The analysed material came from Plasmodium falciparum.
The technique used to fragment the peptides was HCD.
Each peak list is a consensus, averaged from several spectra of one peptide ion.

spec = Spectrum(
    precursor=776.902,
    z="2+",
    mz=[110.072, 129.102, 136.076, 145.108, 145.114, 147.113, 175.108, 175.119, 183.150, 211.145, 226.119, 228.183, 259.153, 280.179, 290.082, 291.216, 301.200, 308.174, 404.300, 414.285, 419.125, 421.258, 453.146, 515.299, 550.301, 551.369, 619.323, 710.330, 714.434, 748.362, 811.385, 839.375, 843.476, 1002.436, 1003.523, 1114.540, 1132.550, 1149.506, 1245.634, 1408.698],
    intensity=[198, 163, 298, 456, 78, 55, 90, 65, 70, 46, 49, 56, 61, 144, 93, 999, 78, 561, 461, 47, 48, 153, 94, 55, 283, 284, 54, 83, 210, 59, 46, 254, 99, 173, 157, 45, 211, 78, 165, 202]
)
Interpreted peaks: 291.22 (y1); 308.17 (b1); 404.30 (y2); 145.11 (cleaved tag); 136.08 (immonium Y); 551.37 (y3); 550.30 (b3); 839.38 (b5); 1132.55 (y7); 714.43 (y4); 1002.44 (b6); 1245.63 (y8); 421.26 (b2); 280.18 (a1); 843.48 (y5); 453.15 (int. C[+57.0215]EY); 290.08 (int. EC[+57.0215]); 710.33 (b4); 1149.51 (b7); 419.13 (int. EC[+57.0215]E); 811.39 (a5); 1114.54 (y7-H2O)
First choice: [+144.1021]-YIEC[+57.0215]EYFIK[+144.1021], confident
Modifications: an iTRAQ 4-plex tag on the N-terminus, carbamidomethylation on C4 and an iTRAQ 4-plex tag on K9
Theoretical neutral mass: 1551.7887 Da
Matched intensity: 77%